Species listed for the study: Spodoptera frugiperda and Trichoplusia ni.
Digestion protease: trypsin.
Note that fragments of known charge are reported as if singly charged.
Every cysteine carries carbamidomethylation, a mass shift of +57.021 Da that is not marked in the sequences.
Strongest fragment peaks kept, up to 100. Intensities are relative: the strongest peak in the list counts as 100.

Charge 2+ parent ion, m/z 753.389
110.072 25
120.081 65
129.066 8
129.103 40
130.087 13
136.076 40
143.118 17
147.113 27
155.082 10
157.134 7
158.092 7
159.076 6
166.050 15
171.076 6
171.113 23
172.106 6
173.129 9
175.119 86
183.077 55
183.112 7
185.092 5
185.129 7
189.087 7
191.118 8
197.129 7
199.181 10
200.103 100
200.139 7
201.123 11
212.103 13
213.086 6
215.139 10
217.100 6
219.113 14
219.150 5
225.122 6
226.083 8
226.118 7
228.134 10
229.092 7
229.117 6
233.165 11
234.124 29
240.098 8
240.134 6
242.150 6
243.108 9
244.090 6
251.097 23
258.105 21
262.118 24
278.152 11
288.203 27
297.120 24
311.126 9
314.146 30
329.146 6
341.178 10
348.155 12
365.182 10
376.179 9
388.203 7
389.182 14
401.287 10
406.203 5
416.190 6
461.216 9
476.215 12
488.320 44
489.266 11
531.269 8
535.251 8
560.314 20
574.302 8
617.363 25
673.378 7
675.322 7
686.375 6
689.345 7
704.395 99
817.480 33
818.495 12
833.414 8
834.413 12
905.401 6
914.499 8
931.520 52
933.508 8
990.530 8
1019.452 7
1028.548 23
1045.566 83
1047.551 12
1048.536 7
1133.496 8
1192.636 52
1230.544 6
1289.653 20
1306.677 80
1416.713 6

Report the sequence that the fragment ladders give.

The precursor m/z of 753.389 at charge 2+ translates to a neutral mass of 1504.763 Da.

The y-ion series, read from the C-terminus, with a start of 19.018 (water plus a proton):
y1 175.119: +156.101 = R
y2 288.203: +113.084 = L/I
y3 401.287: +113.084 = L/I
y4 488.320: +87.033 = S
y5 617.363: +129.043 = E
y6 704.395: +87.032 = S
y7 817.480: +113.085 = L/I
y8 931.520: +114.040 = N
y9 1045.566: +114.046 = N
y10 1192.636: +147.070 = F
y11 1306.677: +114.041 = N
Step from the last y ion to MH+: 199.09 = possibly A + Q (order not shown)

b series, reading in from the N-terminus, initial value a proton (1.007):
b2 200.103: +199.096 = possibly A + Q (order not shown)
b3 314.146: +114.043 = N
b4 461.216: +147.070 = F

Reading, N- to C-terminus: {199.096}NFNNLSESLLR (unresolved stretches are given as masses). Read L as L or I.

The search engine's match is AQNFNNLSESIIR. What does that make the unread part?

199.096 Da is AQ, whose residues add up to 199.096.
Its calculated mass is 1504.763 Da, and the precursor gives 1504.763.

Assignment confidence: confident
Explained peaks:
120.081,imm F
158.092,y1-NH3
172.106,a2
173.129,int. LS-CO
175.119,y1
183.077,b2-NH3
183.112,int. LS-H2O
200.103,b2
200.139,int. NL-CO
201.123,int. LS
228.134,int. NL
229.092,int. NN
234.124,int. NF-CO
243.108,int. QN
262.118,int. NF
288.203,y2
297.120,b3-NH3
314.146,b3
401.287,y3
461.216,b4
488.320,y4
617.363,y5
704.395,y6
817.480,y7
914.499,y8-NH3
931.520,y8
1045.566,y9
1192.636,y10
1289.653,y11-NH3
1306.677,y11
1416.713,y12-H2O